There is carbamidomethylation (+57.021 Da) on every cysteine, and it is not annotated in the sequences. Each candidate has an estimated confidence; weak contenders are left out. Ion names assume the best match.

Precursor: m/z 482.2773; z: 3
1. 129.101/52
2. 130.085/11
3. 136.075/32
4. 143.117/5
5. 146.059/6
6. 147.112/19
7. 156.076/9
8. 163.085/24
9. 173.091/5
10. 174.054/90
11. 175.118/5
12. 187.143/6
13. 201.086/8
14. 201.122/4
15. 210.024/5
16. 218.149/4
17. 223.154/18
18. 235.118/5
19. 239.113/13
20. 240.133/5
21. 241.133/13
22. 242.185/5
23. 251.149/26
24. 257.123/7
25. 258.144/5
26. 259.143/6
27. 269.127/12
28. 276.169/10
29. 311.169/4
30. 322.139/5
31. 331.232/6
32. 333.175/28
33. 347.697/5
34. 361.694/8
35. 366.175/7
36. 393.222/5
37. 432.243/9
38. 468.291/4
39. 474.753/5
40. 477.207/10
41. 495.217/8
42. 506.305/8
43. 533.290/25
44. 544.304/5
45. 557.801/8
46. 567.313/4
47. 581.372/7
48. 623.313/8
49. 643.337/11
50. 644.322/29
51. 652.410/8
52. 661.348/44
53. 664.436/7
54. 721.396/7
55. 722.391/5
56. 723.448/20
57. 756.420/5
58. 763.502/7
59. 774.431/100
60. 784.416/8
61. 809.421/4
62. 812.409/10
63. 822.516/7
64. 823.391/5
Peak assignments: 147.112 -> y1 +K; 218.149 -> y2 +A; 331.232 -> y3 +L; 468.291 -> y4 +H; 581.372 -> y5 +L; 652.410 -> y6 +A; 723.448 -> y7 +A; 822.516 -> y8 +V; 251.149 -> b2 +HL; 366.175 -> b3 +D; 495.217 -> b4 +E; 623.313 -> b5 +K; 361.694 -> b6^2 +V; 557.801 -> b10^2; 129.101 -> y1-H2O; 130.085 -> y1-NH3; 201.122 -> y2-NH3; 477.207 -> b4-H2O; 223.154 -> a2; 393.222 -> internal AALH
Peptide: HLDEKVAALHLAK
How sure: firm, 99%
Molecular formula: C65H109N19O18 | Monoisotopic mass: 1443.8198 Da | Precursor mass error: -6.7 ppm | Source protein: Adenosylhomocysteinase (ahcY, A5FJK3) | Observed mass: 1443.810 Da | Stretches of unproven order: H1-L2

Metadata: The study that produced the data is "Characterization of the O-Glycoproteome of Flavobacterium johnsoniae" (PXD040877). Source species: Flavobacterium johnsoniae UW101. Sample details: strain: UW101; material: soluble fraction; extract: SDS-PAGE gel bands, trypsin digest. The protease here was trypsin. Tandem mass spectra were obtained on Orbitrap Fusion Lumos.